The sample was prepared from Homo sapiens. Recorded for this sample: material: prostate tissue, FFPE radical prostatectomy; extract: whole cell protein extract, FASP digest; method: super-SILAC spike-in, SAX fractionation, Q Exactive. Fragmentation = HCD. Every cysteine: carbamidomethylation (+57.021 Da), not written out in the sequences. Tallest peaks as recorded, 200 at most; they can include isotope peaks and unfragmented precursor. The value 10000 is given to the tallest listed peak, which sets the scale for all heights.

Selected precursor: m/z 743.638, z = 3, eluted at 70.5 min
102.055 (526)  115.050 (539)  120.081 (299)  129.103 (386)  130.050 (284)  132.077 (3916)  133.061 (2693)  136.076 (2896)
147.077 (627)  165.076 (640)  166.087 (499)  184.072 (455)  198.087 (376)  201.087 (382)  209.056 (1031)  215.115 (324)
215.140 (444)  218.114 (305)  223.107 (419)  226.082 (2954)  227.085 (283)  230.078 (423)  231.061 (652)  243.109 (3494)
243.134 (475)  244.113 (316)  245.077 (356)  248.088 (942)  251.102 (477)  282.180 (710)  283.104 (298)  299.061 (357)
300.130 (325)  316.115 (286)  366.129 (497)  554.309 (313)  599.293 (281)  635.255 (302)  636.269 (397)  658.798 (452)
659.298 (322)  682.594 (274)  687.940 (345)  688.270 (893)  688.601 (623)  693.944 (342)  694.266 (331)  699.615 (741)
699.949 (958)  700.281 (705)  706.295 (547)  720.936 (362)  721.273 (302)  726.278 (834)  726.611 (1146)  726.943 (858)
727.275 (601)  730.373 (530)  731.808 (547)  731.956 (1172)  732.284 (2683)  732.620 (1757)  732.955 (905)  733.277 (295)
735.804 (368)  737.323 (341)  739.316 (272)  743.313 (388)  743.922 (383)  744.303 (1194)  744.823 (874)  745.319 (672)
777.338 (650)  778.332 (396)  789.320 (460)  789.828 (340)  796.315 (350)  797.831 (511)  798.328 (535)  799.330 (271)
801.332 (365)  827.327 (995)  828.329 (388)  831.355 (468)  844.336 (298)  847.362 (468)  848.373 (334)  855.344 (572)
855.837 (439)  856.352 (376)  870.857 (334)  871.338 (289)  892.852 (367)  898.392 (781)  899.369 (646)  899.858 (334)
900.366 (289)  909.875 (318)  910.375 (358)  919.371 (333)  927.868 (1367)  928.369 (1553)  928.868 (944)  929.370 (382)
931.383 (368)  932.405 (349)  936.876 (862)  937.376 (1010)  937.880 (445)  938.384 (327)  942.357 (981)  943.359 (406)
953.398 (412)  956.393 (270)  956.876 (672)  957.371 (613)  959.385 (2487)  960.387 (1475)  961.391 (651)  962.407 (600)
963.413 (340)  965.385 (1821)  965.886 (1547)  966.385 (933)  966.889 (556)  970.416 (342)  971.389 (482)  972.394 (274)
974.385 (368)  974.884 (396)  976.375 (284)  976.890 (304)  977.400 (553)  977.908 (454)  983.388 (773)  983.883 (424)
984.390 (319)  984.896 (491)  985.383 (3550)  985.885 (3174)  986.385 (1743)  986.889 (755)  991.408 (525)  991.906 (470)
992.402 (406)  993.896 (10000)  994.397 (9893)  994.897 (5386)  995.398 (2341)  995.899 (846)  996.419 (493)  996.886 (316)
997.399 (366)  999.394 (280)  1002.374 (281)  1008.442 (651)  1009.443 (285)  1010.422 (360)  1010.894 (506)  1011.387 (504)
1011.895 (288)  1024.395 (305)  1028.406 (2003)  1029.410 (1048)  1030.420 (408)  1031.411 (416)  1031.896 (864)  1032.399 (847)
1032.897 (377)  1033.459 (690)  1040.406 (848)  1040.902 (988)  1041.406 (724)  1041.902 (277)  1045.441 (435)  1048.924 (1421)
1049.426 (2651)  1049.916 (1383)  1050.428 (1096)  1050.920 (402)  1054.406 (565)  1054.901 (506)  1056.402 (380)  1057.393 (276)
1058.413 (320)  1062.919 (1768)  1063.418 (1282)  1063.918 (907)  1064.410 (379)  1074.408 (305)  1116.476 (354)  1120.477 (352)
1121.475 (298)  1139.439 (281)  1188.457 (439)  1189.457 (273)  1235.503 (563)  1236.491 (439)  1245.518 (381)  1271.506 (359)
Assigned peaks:
993.896	y17^2+
994.397	y17^2+ isotope
994.897	y17^2+ 2nd isotope
985.383	y17-NH3^2+
243.109	b2
985.885	y17-NH3^2+ isotope
226.082	b2-NH3
136.076	Y immonium
133.061	y1
1049.426	b18^2+ isotope
959.385	y7
995.398	y17^2+ 3rd isotope
965.385	y16^2+
986.385	y17-NH3^2+ 2nd isotope
928.369	y15-H2O^2+ isotope
965.886	y16^2+ isotope
960.387	y7 isotope
1048.924	b18^2+
927.868	y15-H2O^2+
937.376	y15^2+ isotope
1040.902	b18-NH3^2+ isotope
942.357	y7-NH3
928.868	y15-H2O^2+ 2nd isotope
248.088	y2
966.385	y16^2+ 2nd isotope
936.876	y15^2+
1040.406	b18-NH3^2+
986.889	y17-NH3^2+ 3rd isotope
1041.406	b18-NH3^2+ 2nd isotope
956.876	y16-NH3^2+
231.061	y2-NH3
961.391	y7 2nd isotope
957.371	y16-NH3^2+ isotope
855.344	y14^2+
966.889	y16^2+ 3rd isotope
115.050	y1-H2O
798.328	y13^2+ isotope
991.408	b17^2+
797.831	y13^2+
984.896	y17-H2O^2+
251.102	int YS
991.906	b17^2+ isotope
789.320	y13-NH3^2+
937.880	y15^2+ 2nd isotope
1188.457	y10
230.078	y2-H2O
223.107	int YS-CO
943.359	y7-NH3 isotope
992.402	b17^2+ 2nd isotope
929.370	y15-H2O^2+ 3rd isotope
1056.402	y8-H2O
910.375	b16^2+ isotope
796.315	y6
789.828	y13-NH3^2+ isotope
938.384	y15^2+ 3rd isotope
300.130	b3
215.115	a2
909.875	b16^2+
244.113	b2 isotope
1074.408	y8
844.336	b15-NH3^2+
283.104	b3-NH3
227.085	b2-NH3 isotope
1041.902	b18-NH3^2+ 3rd isotope
1189.457	y10 isotope
Matches:
- NQGGYDRYSGGN[Deamidated]YRDNYDN: almost certain, 99%
Formula: C92H125N29O37; Theoretical neutral mass: 2227.8791 Da; Matched intensity: 53%; Bond coverage: 12 of 18; Protein match: RNA-binding protein 3 (RBM3, P98179); Residues: 139-157; Neutral mass: 2227.892 Da; Residues whose order the peaks leave open: N1-Q2, R7-S9, R14-N16